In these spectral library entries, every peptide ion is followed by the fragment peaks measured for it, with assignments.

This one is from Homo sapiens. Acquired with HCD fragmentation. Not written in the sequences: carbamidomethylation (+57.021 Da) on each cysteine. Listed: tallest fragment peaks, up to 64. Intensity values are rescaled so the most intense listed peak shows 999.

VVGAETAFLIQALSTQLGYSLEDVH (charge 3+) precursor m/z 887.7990
110.071 139 imm H
120.081 144 imm F
136.076 188 imm Y
156.077 395 y1
171.149 359 a2
173.128 69 int. LS-CO
199.144 199 b2
200.103 80 int. QA
201.122 74 int. LS
230.113 109 int. TQ
242.149 158 int. IQ
255.145 260 y2
256.167 122 b3
299.134 76 int. STQ-H2O
313.184 131 int. IQA
317.143 77 int. STQ
327.202 86 b4
355.233 65 int. LIQ
357.174 94 int. VGAE
370.171 226 y3
426.272 70 int. LIQA
430.234 54
444.746 74
445.194 91 int. SLED
481.203 68 y4-H2O
499.214 175 y4
501.286 259
544.267 42
557.292 69 b6
565.315 100
600.836 254
610.318 86 b7-H2O
612.297 220 y5
628.330 158 b7
657.373 87
690.348 108
699.329 405 y6
725.389 66
746.339 65
757.389 87 b8-H2O
764.336 121
775.397 177 b8
789.409 87
803.429 94
862.393 259 y7
870.467 102 b9-H2O
890.477 72
901.408 72 y8-H2O
902.494 89
919.415 999 y8
983.562 61 b10-H2O
1001.560 193 b10
1002.551 170
1003.542 68
1032.500 463 y9
1129.623 100 b11
1143.532 129 y10-NH3
1160.554 93 y10
1200.664 217 b12
1261.617 137
1312.604 113
1313.624 70
1348.627 194 y12
1461.715 67 y13
Conf.: 0.99

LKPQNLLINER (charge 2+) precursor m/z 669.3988
110.072 10
115.087 42
129.103 670
175.120 64 y1
197.166 30
198.124 51 int. PQ-CO
226.119 203 int. PQ
242.187 109 b2
254.151 22
304.163 11 y2
340.162 93 int. PQN
355.071 22
359.030 40
361.027 54
418.206 83 y3
425.252 26
431.092 11
453.248 76 int. PQNL
465.965 11
491.280 45 y8-H2O 2+
500.281 22 y8 2+
507.978 12
531.290 133 y4
538.333 12
539.810 12 y9-H2O 2+
540.299 188 y9-NH3 2+
548.811 999 y9 2+
566.332 32 int. PQNLL
603.849 10 y10-H2O 2+
612.858 139 y10 2+
626.365 10 y5-H2O
644.375 170 y5
679.424 14
757.459 115 y6
854.476 22 y7-NH3
871.503 373 y7
982.539 43 y8-NH3
999.563 124 y8
1010.532 30
1079.585 23 y9-NH3
1096.614 948 y9
Conf.: 0.99

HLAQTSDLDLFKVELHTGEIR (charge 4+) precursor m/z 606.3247
110.072 269 imm H
120.081 139 imm F
129.103 101
133.086 73
175.119 38 y1
177.112 38
200.103 51 int. AQ
201.123 33 int. DL-CO
215.139 33
223.156 171 a2
229.118 58 int. DL
249.124 130
251.151 221 b2
272.161 33
276.171 92 int. FK
277.119 230
288.203 126 y2
304.178 46 b3-H2O
322.188 36 b3
356.691 60 y6 2+
357.250 32
390.204 58
404.228 34 y7-H2O 2+
413.233 57 y7 2+
450.247 70 b4
474.270 104 y4
520.281 36
527.290 34 y9 2+
534.303 32
548.271 81
551.332 999
575.315 194 y5
588.335 34
591.336 87 y10 2+
601.825 56 parent-H2O 4+
602.073 173 parent-NH3 4+
602.322 64 parent-NH3 4+ isotope
633.361 57
643.349 55
661.362 38
664.415 44
664.870 78 y11 2+
665.370 83 y11 2+ isotope
695.368 40
712.375 84 y6
721.430 170
721.915 63
753.353 137 b7
770.423 32
778.924 91 y13 2+
779.430 106 y13 2+ isotope
799.918 38
822.484 160
825.463 51 y7
835.970 36
892.980 31 y15 2+
935.569 83
936.502 67 y16 2+
954.505 98 y8
978.526 39
981.469 97 b9
987.020 68 y17 2+
987.519 99 y17 2+ isotope
1053.568 91 y9
Conf.: 0.99

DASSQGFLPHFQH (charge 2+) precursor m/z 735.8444
110.072 96 imm H
136.076 147
143.118 24
156.077 236 y1
157.061 54 int. SS-H2O
159.077 161 a2
175.072 28 int. SS
187.072 276 b2
216.099 57 int. SQ
219.102 97
235.120 163 int. PH
244.166 28
246.109 24 a3
253.119 61
256.094 133 b3-H2O
267.110 87 y2-NH3
273.121 26 int. SQG
274.105 160 b3
284.135 47 y2
303.130 24 int. SSQ
313.026 100
325.115 57
333.158 25 int. QGF
342.142 28
343.125 110 b4-H2O
360.151 28 int. SSQG
376.151 58
378.163 27
431.206 178 y3
466.956 362
471.216 238
479.226 26
489.207 55
493.202 45
507.218 28
510.249 186 int. PHFQ
546.220 29 b6
546.776 53
547.270 71 y9-NH3 2+
568.265 148 y4
568.345 43
572.774 27
599.299 49 y10 2+
642.815 53 y11 2+
643.307 27
647.303 52
648.296 25 y5-NH3
665.318 999 y5
675.281 29 b7-H2O
693.296 68 b7
778.403 191 y6
806.369 23 b8
827.424 78
869.480 27
892.478 22
925.471 94 y7
982.490 477 y8
1092.536 22
1093.531 115 y9-NH3
1094.518 54
1110.548 22 y9
1197.586 22 y10
1198.603 24
1315.629 43 b12
Conf.: 0.99